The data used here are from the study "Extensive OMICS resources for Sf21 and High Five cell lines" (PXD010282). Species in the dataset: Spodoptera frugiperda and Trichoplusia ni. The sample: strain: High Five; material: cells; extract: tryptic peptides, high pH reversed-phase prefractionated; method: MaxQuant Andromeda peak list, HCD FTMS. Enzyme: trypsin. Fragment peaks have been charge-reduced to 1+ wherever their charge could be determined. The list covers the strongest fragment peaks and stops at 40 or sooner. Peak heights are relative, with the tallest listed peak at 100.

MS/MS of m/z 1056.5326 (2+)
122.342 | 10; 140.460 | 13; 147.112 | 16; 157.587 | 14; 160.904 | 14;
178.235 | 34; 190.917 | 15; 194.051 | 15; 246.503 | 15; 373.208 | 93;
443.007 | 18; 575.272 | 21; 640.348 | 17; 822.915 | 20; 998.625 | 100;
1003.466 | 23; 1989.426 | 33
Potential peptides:
1) KLPLDNSQNVSNVQSDPEK [uncertain]
Measured neutral mass: 2111.051 Da
Peak identities: 147.112 -> y1, 373.208 -> y3, 575.272 -> y5, 1003.466 -> y9